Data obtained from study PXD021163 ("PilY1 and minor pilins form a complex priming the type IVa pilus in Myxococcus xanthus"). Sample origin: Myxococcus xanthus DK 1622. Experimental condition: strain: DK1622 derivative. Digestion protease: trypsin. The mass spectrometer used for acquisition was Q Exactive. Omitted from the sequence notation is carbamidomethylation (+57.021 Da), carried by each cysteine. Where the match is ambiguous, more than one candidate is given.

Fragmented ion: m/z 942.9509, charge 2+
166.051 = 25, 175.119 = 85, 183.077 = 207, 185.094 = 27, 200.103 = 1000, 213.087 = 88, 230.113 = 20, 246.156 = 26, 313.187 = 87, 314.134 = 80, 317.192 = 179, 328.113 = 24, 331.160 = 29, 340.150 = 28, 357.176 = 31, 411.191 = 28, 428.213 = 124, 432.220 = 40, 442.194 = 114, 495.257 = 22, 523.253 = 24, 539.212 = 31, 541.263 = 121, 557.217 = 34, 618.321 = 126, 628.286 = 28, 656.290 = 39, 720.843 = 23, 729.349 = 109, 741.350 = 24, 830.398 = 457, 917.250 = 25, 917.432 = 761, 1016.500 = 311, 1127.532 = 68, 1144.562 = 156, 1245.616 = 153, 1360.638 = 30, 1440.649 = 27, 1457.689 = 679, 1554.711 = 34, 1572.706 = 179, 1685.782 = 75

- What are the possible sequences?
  {"AQIDPDTQVSPDSVDAAR": "high, 99%"}

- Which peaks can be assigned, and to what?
  175.119 y1; 183.077 b2-NH3; 185.094 int. SP; 200.103 b2; 213.087 int. DP; 230.113 int. TQ; 246.156 y2; 313.187 b3; 314.134 int. PDT; 317.192 y3; 328.113 int. DPD; 357.176 int. QID; 411.191 b4-NH3; 428.213 b4; 432.220 y4; 442.194 int. PDTQ; 541.263 int. PDTQV; 618.321 y6; 720.843 y14-NH3++; 729.349 y14++; 741.350 b7; 830.398 y8; 917.432 y9; 1016.500 y10; 1127.532 y11-NH3; 1144.562 y11; 1245.616 y12; 1360.638 y13; 1440.649 y14-NH3; 1457.689 y14; 1554.711 y15-H2O; 1572.706 y15; 1685.782 y16

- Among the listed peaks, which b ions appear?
  b2, b3, b4 and b7.

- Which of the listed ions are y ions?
  y1, y2, y3, y4, y6, y8, y9, y10, y11, y12, y13, y14, y15 and y16.

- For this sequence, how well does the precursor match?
  Using the theoretical m/z of 942.9503, one obtains an error of +0.6 ppm.